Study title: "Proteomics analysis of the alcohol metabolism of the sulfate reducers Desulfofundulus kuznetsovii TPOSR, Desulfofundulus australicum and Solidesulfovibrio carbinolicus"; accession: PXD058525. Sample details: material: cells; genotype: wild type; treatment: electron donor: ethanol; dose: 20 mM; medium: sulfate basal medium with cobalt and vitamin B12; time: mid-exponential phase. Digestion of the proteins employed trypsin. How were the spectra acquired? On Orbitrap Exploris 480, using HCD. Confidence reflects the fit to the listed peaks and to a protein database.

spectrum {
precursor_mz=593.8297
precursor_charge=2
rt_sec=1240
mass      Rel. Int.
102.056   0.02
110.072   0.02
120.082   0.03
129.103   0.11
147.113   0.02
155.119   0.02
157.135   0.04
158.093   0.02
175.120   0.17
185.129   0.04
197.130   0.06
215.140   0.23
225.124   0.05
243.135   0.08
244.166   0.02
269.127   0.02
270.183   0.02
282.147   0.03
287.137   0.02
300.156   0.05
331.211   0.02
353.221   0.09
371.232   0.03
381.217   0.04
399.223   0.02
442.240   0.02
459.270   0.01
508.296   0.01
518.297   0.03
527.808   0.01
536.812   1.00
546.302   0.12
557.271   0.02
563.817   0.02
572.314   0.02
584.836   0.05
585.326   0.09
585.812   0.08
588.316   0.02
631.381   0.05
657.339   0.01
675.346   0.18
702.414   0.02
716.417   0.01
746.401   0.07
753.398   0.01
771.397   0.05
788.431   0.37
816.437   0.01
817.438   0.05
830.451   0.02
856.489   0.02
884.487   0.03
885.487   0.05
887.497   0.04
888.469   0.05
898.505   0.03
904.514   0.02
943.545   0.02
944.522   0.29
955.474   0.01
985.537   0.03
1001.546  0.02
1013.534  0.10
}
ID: EIGVLESQGVR, almost certain, 99%
Modifications: none; Explained intensity: 43%; Cleavages seen: 8 of 10; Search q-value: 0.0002; Source protein: Glycosyl transferase (C3Y92_01145, A0A4P6HG49); Position in protein: 45-55
Labelled peaks:
- 175.120: y1
- 331.211: y3
- 459.270: y4
- 546.302: y5
- 675.346: y6
- 788.431: y7
- 887.497: y8
- 944.522: y9
- 243.135: b2
- 300.156: b3
- 399.223: b4
- 158.093: y1-17
- 442.240: y4-17
- 657.339: y6-18
- 771.397: y7-17
- 225.124: b2-18
- 282.147: b3-18
- 381.217: b4-18
- 102.056: a1
- 215.140: a2
- 371.232: a4
- 270.183: int IGV